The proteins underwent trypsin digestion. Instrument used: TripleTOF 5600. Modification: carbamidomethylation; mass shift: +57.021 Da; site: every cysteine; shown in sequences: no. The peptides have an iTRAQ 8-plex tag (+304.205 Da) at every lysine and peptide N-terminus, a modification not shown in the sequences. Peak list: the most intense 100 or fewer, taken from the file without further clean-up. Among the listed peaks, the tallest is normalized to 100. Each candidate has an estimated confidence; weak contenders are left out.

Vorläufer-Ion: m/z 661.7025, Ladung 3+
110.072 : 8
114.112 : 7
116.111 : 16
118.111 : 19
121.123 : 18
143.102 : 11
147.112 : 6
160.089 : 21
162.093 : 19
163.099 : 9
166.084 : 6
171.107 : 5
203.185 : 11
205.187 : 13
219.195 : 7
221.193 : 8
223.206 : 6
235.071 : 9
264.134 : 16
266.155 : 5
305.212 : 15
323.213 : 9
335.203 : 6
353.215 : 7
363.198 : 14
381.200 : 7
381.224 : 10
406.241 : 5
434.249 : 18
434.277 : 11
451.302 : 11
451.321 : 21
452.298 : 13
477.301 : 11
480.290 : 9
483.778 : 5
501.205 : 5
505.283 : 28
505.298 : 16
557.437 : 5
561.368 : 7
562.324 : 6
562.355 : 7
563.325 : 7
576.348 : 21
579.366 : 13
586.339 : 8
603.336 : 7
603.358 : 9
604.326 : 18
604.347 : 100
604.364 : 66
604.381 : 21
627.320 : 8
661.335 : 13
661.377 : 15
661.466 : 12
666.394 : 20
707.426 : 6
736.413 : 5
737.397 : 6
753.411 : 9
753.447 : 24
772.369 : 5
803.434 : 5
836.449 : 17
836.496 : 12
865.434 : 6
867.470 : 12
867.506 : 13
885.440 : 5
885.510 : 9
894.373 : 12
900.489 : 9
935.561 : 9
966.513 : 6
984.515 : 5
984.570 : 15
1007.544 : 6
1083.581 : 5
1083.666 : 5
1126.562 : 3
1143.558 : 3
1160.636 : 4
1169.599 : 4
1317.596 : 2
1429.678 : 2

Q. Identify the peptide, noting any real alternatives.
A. EAVPPSVVM[Oxidation]SSQK - 99%

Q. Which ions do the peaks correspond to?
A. 114.112 [tag reporter], 116.111 [tag reporter], 118.111 [tag reporter], 121.123 [tag reporter], 434.249 [b1], 451.321 [y1], 477.301 [a2], 505.298 [b2], 561.368 [y2-H2O], 562.355 [y2-NH3], 579.366 [y2], 586.339 [b3-H2O], 604.364 [b3], 627.320 [int. PPSVVM[Oxidation]], 736.413 [y4-NH3], 753.447 [y4], 867.506 [b6-H2O], 885.510 [b6], 900.489 [y5], 984.570 [b7]